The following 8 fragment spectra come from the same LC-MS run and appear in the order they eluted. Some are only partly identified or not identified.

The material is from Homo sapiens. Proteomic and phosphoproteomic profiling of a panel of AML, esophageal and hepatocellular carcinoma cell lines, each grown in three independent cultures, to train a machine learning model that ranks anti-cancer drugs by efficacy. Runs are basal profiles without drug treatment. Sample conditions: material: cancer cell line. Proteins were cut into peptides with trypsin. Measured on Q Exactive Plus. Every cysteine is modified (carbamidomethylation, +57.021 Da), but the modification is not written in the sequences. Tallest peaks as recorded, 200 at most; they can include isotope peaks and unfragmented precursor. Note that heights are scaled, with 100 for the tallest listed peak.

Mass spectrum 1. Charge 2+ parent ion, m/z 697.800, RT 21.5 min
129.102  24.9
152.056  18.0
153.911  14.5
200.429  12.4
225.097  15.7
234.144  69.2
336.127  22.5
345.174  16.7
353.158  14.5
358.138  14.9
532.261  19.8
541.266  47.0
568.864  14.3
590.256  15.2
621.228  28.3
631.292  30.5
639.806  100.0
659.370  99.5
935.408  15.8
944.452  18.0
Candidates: {"QSHSES(+79.97)PSLQSK": "likely, 75%", "QSHS(+79.97)ESPSLQSK": "long shot, 15%"}
Same sequence; the site is what is uncertain.
Fragment matches for the first candidate:
y1-18 129.102
int(SH) 225.097
y2 234.144
b3-17 336.127
y3-17 345.174
b3 353.158
y10-98^2+ 541.266
y10^2+ 590.256
y6 659.370
b9-98 935.408
y9-98 944.452

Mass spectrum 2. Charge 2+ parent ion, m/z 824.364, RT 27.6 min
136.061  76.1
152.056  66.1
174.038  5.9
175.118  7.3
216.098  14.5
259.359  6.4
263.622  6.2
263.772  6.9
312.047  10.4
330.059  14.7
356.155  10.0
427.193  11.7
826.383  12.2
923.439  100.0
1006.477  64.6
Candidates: {"SQSAAVT(+79.97)PSSTTSSTR": "very likely, 85%", "none of these": "long shot, 15%"}
Fragment matches:
y1 175.118
b2 216.098
b4-18 356.155
b5-18 427.193
y8 826.383
y9 923.439
y10-98 1006.477

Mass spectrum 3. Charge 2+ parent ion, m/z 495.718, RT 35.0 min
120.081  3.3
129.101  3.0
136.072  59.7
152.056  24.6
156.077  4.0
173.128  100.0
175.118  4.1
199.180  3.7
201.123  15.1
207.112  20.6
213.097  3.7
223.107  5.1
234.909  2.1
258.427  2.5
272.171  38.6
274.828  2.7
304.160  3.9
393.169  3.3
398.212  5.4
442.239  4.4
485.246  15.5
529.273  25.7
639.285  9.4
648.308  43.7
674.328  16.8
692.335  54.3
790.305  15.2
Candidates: {"SLYSTS(+79.97)PR": "likely, 70%", "SLYST(+79.97)SPR": "long shot, 10%", "SLYS(+79.97)TSPR": "long shot, 5%"}
Same sequence; the site is what is uncertain.
Fragment matches for the first candidate:
a2 173.128
y1 175.118
b2 201.123
y2 272.171
y4-98 442.239
y5-98 529.273
y6-98 692.335
y6 790.305

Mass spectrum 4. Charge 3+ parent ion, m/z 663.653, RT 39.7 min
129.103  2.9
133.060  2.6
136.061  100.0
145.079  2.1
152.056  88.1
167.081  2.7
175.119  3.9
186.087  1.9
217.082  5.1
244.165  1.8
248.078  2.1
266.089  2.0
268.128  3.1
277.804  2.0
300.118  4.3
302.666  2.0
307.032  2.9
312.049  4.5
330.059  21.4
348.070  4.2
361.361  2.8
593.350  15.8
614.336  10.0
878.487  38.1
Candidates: {"TDTAVQATGS(+79.97)VPSTPIAHR": "long shot, 25%", "TDT(+79.97)AVQATGSVPSTPIAHR": "long shot, 20%", "TDTAVQAT(+79.97)GSVPSTPIAHR": "long shot, 15%", "none of these": "toss-up, 40%"}
Same sequence; the site is what is uncertain.
Fragment matches for the first candidate:
y1 175.119
b2 217.082
b3-18 300.118
y5 593.350
y8 878.487

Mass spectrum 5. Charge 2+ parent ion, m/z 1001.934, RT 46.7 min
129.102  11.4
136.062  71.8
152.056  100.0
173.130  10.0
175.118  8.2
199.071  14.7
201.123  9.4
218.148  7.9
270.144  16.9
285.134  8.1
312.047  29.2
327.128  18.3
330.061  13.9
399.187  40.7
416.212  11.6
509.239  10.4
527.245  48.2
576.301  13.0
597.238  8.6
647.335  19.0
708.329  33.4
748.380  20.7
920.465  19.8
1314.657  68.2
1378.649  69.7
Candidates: {"SLS(+79.97)EQPVM(+15.99)DTATATEQAK": "very likely, 85%", "S(+79.97)LSEQPVM(+15.99)DTATATEQAK": "long shot, 15%"}
Same sequence; the site is what is uncertain.
Fragment matches for the first candidate:
y1-18 129.102
a2 173.130
b2 201.123
y2 218.148
b3-98 270.144
b4-98 399.187
y10-18^2+ 509.239
b5-98 527.245
y5 576.301
y6 647.335
y7 748.380
y9 920.465
y13-64 1314.657
y13 1378.649

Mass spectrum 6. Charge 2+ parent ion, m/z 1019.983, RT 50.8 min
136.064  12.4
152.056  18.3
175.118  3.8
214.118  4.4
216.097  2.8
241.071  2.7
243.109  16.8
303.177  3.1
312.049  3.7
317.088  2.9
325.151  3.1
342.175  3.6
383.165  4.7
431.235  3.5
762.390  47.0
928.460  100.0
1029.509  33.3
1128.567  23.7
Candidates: {"VNQSALEAVTPS(+79.97)PSFQQR": "very likely, 95%"}
Fragment matches:
y1 175.118
b2 214.118
int(QS) 216.097
int(NQ) 243.109
y2 303.177
b3-17 325.151
b3 342.175
y3 431.235
y6 762.390
y8-98 928.460
y9-98 1029.509
y10-98 1128.567

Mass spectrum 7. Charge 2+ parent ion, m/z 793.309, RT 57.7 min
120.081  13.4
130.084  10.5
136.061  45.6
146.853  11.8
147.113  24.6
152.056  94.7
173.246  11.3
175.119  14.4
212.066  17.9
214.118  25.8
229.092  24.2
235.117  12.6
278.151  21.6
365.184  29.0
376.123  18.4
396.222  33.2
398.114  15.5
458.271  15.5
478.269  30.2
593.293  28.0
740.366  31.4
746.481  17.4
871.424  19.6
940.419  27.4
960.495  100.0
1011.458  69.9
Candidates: {"NNM(+15.99)TAS(+79.97)MFDLSMK": "near certain, 99%"}
Fragment matches:
imm(F) 120.081
y1-17 130.084
y1 147.113
b2-17 212.066
b2 229.092
y2 278.151
y3 365.184
b3 376.123
y4 478.269
y5 593.293
y6 740.366
y8-98 940.419
y9-98 1011.458

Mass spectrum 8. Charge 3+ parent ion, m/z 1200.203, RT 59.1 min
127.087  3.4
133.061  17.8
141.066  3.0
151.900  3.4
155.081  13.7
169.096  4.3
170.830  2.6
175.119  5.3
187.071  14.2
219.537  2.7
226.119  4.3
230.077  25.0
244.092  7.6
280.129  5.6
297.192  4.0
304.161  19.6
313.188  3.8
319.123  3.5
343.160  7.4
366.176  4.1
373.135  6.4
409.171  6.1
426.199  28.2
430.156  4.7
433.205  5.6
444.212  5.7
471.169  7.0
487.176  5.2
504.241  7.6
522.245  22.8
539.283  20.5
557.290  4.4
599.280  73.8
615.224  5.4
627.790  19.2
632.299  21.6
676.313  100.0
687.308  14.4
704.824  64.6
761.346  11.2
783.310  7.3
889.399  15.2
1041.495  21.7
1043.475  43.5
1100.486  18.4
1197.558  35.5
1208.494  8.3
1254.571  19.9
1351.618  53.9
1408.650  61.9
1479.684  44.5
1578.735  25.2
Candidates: {"(+42.01)-AS(+79.97)PSKGNDLFSPDEEGPAVVAGPGPGPGGAEGAAEER": "likely, 70%", "(+42.01)-ASPS(+79.97)KGNDLFSPDEEGPAVVAGPGPGPGGAEGAAEER": "long shot, 15%", "(+42.01)-ASPSKGNDLFS(+79.97)PDEEGPAVVAGPGPGPGGAEGAAEER": "long shot, 5%"}
Same sequence; the site is what is uncertain.
Fragment matches for the first candidate:
int(GP-28) 127.087
int(GP) 155.081
int(PA) 169.096
y1 175.119
int(EG) 187.071
int(GPA) 226.119
int(ND) 230.077
b3-98 280.129
y2 304.161
int(PSK) 313.188
int(NDL) 343.160
int(PGPGG) 366.176
y3 433.205
int(PDEE) 471.169
y4 504.241
y11^2+ 522.245
y13^2+ 599.280
y14^2+ 627.790
y6 632.299
y15^2+ 676.313
y16^2+ 704.824
y7 761.346
y9 889.399
b10-98 1041.495
y11 1043.475
y12 1100.486
y13 1197.558
b11-18 1208.494
y14 1254.571
y15 1351.618
y16 1408.650
y17 1479.684
y18 1578.735